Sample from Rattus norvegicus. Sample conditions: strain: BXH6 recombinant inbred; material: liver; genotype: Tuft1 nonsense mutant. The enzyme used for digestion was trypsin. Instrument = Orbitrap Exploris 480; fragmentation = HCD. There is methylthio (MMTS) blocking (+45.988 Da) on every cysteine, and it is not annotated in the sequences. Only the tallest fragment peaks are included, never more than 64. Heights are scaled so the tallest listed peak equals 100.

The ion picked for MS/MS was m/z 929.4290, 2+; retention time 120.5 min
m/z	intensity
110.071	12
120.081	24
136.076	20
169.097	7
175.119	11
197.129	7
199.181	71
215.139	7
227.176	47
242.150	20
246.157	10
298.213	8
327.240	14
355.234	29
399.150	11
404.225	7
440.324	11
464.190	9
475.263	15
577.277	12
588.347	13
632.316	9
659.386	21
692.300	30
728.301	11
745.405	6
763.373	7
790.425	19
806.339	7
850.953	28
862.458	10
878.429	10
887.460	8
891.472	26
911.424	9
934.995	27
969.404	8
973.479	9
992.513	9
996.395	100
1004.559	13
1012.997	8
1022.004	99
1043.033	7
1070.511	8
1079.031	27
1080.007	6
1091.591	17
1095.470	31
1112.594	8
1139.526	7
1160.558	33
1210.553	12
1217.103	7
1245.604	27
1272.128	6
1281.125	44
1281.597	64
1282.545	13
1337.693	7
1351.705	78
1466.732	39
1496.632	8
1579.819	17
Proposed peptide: ITFSQWVPLMDESCR [probable]
Error: +9.4 ppm; Intensity explained: 15%; Cleavages seen: 5 of 14; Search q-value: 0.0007; Source protein: Bifunctional epoxide hydrolase 2 (Ephx2, P80299); Precursor neutral mass: 1856.843 Da; Order taken from the database: I1-T2, S4-W6, P8-C14
Assignments:
  996.395 y8+
  1095.470 y9+
  120.081 F immonium
  175.119 y1+
  1496.632 y12+
  763.373 b6+
  197.129 b2-H2O+
  215.139 b2+